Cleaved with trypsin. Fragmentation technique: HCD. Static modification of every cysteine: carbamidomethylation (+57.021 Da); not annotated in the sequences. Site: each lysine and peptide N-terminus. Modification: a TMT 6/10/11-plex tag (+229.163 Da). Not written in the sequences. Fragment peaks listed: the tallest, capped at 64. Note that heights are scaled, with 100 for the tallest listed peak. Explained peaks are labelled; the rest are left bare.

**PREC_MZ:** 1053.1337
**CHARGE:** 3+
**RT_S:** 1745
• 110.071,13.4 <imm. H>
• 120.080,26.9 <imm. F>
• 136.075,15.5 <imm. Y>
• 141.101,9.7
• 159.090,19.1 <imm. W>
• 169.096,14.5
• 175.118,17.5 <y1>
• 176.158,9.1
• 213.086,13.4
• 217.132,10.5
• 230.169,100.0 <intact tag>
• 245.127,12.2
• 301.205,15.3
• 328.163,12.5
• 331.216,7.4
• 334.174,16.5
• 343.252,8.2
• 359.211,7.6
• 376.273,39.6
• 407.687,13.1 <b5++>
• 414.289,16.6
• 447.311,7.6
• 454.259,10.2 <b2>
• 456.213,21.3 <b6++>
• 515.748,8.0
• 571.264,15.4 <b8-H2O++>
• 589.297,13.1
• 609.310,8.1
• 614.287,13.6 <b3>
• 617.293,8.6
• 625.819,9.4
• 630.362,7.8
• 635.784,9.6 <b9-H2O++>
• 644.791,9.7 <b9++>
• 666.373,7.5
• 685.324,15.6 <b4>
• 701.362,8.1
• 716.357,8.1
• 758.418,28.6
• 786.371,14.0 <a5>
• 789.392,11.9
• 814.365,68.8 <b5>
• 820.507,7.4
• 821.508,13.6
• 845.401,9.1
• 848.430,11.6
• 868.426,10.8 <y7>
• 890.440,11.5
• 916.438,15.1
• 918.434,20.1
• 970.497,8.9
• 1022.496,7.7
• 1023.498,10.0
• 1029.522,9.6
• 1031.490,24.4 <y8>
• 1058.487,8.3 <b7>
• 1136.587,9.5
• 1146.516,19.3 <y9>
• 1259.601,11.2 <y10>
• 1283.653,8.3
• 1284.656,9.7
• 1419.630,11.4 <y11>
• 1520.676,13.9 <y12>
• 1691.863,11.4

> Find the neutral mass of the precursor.
That works out to 3156.379 Da: (m/z − 1.00728) × 3.

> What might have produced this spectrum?
SHCAEPFTEYWTCLDYSSMQLFR [99%]